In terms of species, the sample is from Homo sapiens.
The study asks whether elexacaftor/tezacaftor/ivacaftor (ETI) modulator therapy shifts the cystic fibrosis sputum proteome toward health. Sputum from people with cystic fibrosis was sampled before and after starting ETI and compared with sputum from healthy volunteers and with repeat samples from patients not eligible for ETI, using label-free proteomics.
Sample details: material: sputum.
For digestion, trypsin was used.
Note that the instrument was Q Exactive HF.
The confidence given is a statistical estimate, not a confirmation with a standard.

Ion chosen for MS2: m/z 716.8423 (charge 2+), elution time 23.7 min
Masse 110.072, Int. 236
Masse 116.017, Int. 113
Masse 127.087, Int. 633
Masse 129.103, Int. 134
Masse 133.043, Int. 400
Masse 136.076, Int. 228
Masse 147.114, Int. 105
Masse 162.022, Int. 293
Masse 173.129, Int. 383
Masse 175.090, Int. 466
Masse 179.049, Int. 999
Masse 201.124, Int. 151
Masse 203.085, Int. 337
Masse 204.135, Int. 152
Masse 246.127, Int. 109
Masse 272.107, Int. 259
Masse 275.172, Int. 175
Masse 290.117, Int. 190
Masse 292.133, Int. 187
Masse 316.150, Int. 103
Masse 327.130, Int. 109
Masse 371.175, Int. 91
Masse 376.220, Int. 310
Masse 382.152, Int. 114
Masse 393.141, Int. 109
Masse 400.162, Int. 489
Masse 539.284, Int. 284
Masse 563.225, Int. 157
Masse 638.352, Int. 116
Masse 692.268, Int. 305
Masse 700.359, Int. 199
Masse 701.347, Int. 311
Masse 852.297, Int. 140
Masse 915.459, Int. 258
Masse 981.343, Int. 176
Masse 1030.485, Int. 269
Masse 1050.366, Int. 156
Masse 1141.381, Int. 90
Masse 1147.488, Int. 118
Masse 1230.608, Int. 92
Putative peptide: AMSLDGGYVYTAGK, high, 99%
Molecular formula: C63H97N15O21S
Intensity explained: 38%
Cleavages seen: 10 of 13
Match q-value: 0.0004
Protein match: Lactotransferrin (LTF, P02788)
Location: 410-423
Neutral mass: 1431.670 Da
Marked peaks: 147.11 = y1, 204.14 = y2, 275.17 = y3, 376.22 = y4, 539.28 = y5, 638.35 = y6, 915.46 = y9, 1030.49 = y10, 1230.61 = y12, 203.09 = b2, 290.12 = b3, 129.10 = y1-18, 272.11 = b3-18, 175.09 = a2, 316.15 = internal SLD, 393.14 = internal DGGY, 136.08 = Y immonium